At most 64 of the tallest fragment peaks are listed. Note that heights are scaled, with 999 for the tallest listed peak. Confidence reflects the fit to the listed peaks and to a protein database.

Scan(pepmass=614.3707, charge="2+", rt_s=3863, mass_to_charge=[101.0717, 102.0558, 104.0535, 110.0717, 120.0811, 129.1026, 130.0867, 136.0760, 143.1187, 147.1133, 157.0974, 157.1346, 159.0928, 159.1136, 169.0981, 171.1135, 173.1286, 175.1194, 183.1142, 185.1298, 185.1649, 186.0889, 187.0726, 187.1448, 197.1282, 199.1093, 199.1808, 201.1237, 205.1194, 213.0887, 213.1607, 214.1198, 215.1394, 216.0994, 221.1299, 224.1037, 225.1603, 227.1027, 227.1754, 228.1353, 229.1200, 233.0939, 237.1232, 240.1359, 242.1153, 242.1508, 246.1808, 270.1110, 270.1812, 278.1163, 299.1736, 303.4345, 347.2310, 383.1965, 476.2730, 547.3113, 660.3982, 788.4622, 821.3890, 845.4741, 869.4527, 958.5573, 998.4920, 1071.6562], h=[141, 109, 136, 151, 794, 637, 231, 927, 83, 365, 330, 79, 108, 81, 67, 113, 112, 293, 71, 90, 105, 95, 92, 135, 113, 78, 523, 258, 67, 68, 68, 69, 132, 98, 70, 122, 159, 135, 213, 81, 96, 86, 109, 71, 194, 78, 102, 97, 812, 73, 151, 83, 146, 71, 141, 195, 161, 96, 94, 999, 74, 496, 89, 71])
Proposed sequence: VGLGLGALAEVTK 80%; VGLLGGALAEVTK 20%
The peaks leave doubt about the order of one residue pair.
Precursor neutral mass: 1226.727 Da
Marked peaks, taking the likeliest candidate: immonium E 102.06; a2 129.10; y1-NH3 130.09; y1 147.11; b2 157.10; int. GLG 228.14; int. LGA 242.15; b3 270.18; int. GLGA 299.17; y3 347.23; y4 476.27; y5 547.31; y6 660.40; y8 788.46; y10 958.56; y11 1071.66

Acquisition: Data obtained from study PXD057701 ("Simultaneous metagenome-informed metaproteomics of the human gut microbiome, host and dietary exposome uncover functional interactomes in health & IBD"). The study covers Homo sapiens and Mus musculus. Enzymatic digestion was performed using trypsin. For these spectra the fragmentation method was HCD.